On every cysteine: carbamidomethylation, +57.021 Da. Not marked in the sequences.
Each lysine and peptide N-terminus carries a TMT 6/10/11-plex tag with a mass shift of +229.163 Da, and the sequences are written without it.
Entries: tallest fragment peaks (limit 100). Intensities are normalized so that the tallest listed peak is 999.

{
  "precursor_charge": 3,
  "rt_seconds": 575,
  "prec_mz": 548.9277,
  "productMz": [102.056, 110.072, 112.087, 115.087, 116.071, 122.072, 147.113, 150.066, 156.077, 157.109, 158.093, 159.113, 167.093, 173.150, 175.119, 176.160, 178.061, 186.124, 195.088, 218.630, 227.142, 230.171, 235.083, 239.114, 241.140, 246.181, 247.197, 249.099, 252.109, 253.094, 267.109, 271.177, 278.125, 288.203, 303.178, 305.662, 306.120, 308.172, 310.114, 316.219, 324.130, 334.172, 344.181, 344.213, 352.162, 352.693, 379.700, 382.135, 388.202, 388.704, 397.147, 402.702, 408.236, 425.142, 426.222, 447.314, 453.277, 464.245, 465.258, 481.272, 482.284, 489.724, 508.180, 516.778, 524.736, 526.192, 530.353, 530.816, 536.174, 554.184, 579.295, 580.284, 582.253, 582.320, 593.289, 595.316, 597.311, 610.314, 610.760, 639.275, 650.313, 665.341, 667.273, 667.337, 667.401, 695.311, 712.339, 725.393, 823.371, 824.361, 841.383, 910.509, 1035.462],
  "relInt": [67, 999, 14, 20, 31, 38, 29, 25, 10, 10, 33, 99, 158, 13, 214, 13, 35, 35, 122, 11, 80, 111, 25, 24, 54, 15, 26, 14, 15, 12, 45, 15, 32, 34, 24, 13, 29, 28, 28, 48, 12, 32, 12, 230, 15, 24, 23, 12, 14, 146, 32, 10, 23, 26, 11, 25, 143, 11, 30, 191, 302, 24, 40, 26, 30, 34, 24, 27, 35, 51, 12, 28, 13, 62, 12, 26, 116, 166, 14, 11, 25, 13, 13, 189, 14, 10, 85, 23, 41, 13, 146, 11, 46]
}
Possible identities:
  NHEGHEDDGHIR 99%
Modified residues: only the fixed ones
Matched intensity: 77%
Bond coverage: 11 of 11
Protein match: E3 ubiquitin-protein ligase CHIP (Stub1, Q9WUD1)
Protein's organism: Mus musculus
Observed mass: 1643.761 Da
What each peak is:
ion	m/z
imm(E)	102.056
imm(H)	110.072
imm(R-17)	112.087
y1-18	157.109
y1-17	158.093
GH-28 internal	167.093
y1	175.119
GH internal	195.088
tag ion	230.171
HE-28 internal	239.114
b2(2+)	241.140
HE-18 internal	249.099
HE internal	267.109
y2-17	271.177
y2	288.203
b3(2+)	305.662
HEG-18 internal	306.120
GHI internal	308.172
DGH internal	310.114
a1	316.219
HEG internal	324.130
b4(2+)	334.172
b1	344.213
HED internal	382.135
b5(2+)	402.702
y3-17	408.236
DDGH internal	425.142
a2	453.277
b2-17	464.245
y4-17	465.258
b2	481.272
y4	482.284
y8(2+)	489.724
b7(2+)	524.736
y5-18	579.295
y5-17	580.284
b8(2+)	582.253
a3	582.320
b3-17	593.289
y5	597.311
b3	610.314
b9(2+)	610.760
b4-17	650.313
b4	667.337
y6-17	695.311
y6	712.339
y7-18	823.371
y7-17	824.361
y7	841.383
y9	1035.462

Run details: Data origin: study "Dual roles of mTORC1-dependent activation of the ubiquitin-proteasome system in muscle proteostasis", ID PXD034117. The sample originates from Mus musculus. Recorded for this sample: material: skeletal muscle. Proteins were cut into peptides with trypsin. MS used: Q Exactive HF.